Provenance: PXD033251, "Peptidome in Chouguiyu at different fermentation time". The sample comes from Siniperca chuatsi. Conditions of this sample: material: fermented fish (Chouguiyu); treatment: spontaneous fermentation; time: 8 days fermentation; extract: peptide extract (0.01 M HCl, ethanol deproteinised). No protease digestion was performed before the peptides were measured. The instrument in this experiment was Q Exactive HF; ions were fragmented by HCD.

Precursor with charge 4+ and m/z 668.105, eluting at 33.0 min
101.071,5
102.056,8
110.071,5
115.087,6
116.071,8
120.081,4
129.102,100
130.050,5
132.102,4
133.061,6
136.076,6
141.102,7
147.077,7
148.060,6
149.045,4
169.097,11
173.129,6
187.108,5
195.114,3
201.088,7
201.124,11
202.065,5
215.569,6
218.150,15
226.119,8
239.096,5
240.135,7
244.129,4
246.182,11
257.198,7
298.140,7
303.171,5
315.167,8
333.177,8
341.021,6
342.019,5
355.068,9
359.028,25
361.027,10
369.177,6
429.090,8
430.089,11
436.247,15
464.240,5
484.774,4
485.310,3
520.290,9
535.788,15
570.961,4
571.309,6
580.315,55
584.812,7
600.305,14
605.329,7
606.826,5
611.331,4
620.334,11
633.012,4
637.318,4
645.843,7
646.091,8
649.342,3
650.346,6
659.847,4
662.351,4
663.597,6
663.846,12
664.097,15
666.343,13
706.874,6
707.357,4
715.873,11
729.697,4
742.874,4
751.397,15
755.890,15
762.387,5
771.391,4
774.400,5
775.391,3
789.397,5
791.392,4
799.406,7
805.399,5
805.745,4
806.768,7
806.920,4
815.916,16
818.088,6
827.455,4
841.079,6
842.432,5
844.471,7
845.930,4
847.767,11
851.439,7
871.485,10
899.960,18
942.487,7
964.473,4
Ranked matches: {"KKEVKEEPAEAVGDWRKNIEDKA": "99%"}
Mods: none | Chemical formula: C116H189N33O39 | Cleavages seen: 13 of 22 | Stretches of unproven order: E3-V4, K5-E6, G13-D14, W15-E20, K22-A23
Peak annotations: 102.056 -> imm E | 129.102 -> b2^2 | 141.102 -> int(PA-CO) | 169.097 -> int(PA) | 201.088 -> int(AE) | 201.124 -> y2-NH3 | 218.150 -> y2 | 244.129 -> int(DK) | 257.198 -> b2 | 298.140 -> int(EPA) | 315.167 -> y3-H2O | 333.177 -> y3 | 369.177 -> int(PAEA) | 436.247 -> b7^2 | 484.774 -> b8^2 | 485.310 -> b4 | 520.290 -> b9^2 | 571.309 -> y9-H2O^2 | 580.315 -> y9^2 | 584.812 -> b10^2 | 600.305 -> y16^3 | 611.331 -> b11-H2O^2 | 620.334 -> b11^2 | 663.597 -> parent-H2O^4 | 663.846 -> parent-NH3^4 | 664.097 -> parent-NH3^4 isotope | 666.343 -> y11^2 | 706.874 -> y12-H2O^2 | 707.357 -> y12-NH3^2 | 715.873 -> y12^2 | 742.874 -> y13-NH3^2 | 751.397 -> y13^2 | 755.890 -> b14^2 | 806.920 -> y14-H2O^2 | 815.916 -> y14^2 | 818.088 -> b21^3 | 842.432 -> y15-H2O^2 | 847.767 -> y22^3 | 851.439 -> y15^2 | 871.485 -> b7 | 899.960 -> y16^2 | 964.473 -> y17^2